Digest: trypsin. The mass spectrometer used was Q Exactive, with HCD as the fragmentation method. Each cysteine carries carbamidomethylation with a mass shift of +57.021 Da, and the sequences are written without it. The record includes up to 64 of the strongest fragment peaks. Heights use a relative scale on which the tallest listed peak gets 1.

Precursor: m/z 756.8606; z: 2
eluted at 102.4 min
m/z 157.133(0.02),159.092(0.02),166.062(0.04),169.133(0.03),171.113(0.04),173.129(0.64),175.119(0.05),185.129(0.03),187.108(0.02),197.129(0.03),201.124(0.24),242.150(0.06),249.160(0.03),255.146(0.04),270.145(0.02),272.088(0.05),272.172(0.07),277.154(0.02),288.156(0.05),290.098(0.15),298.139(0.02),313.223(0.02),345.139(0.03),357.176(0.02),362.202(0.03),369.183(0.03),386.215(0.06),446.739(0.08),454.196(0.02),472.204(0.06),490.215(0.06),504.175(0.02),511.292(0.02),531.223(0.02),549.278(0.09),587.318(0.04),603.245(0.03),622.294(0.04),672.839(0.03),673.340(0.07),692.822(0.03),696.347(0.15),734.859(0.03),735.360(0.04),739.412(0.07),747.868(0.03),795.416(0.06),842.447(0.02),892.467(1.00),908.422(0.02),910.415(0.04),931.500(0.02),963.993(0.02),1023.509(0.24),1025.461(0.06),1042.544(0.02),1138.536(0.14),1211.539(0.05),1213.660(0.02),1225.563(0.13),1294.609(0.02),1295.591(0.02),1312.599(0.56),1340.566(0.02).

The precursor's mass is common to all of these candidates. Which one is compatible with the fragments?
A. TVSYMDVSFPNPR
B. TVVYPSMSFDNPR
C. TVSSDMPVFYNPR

Answer: C

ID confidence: 0.99
Assignments:
int(PV-CO) 169.133
a2+ 173.129
y1+ 175.119
int(VS) 187.108
int(PV) 197.129
b2+ 201.124
y2-NH3+ 255.146
b3-H2O+ 270.145
int(SSD-H2O) 272.088
y2+ 272.172
b3+ 288.156
int(SSD) 290.098
b4-H2O+ 357.176
y3+ 386.215
y7++ 446.739
b5-H2O+ 472.204
b5+ 490.215
y4+ 549.278
b6-H2O+ 603.245
y5+ 696.347
y6+ 795.416
y7+ 892.467
y8+ 1023.509
y9+ 1138.536
y10+ 1225.563
y11+ 1312.599